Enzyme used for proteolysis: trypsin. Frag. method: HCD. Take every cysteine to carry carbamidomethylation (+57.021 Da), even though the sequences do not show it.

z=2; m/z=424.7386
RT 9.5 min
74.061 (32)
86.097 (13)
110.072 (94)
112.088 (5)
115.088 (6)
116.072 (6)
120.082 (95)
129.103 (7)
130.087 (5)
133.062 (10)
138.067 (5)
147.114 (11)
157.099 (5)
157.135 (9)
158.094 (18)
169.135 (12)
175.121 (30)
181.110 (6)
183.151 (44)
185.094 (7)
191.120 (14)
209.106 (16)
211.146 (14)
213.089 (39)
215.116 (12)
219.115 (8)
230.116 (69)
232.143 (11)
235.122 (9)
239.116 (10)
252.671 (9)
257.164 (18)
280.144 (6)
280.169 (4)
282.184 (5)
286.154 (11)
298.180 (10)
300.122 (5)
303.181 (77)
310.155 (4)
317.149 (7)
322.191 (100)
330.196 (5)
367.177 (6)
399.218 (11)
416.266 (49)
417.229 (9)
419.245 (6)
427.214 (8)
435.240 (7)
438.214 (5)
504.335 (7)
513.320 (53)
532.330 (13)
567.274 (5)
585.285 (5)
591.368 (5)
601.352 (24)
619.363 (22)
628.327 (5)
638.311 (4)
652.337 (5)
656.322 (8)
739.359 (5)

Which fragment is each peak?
[(175.121, "y1"), (322.191, "y2"), (532.330, "y4"), (619.363, "y5"), (230.116, "b2"), (317.149, "b3"), (158.094, "y1-NH3"), (601.352, "y5-H2O"), (213.089, "b2-NH3"), (300.122, "b3-NH3"), (280.169, "SPI-H2O internal"), (298.180, "SPI internal"), (74.061, "immonium T"), (86.097, "immonium L/I"), (112.088, "immonium R-NH3"), (120.082, "immonium F")]

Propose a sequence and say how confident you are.
1) QTSPIFR, probability 85%

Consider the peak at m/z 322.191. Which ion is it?
That's y2 at m/z 322.191, in other words the last 2 residues (FR), charge 1+.